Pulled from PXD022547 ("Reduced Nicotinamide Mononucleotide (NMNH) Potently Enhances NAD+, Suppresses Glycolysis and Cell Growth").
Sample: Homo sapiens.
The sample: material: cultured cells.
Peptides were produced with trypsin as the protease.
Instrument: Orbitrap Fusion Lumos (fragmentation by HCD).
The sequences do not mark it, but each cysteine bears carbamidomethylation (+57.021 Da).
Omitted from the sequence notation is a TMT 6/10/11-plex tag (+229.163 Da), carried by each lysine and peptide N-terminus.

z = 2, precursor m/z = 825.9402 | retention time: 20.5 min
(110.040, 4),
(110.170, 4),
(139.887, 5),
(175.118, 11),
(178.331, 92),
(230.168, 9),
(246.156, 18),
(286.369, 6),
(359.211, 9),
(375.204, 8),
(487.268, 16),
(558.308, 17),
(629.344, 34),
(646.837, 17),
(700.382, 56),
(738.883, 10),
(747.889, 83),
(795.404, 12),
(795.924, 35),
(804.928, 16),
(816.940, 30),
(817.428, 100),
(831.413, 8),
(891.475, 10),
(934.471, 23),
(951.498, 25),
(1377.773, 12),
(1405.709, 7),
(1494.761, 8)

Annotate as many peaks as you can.
175.118 is y1 +R | 246.156 is y2 +A | 951.498 is y8 | 646.837 is y13²⁺ | 359.211 is b1 +E | 487.268 is b3 +GA | 558.308 is b4 +A | 629.344 is b5 +A | 700.382 is b6 +A | 1405.709 is b12 | 738.883 is b13²⁺ +A | 934.471 is y8-NH3 | 816.940 is precursor-H2O²⁺ | 817.428 is precursor-NH3²⁺ | 230.168 is tag ion

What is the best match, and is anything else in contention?
- EGAAAAPPPEREAR	almost certain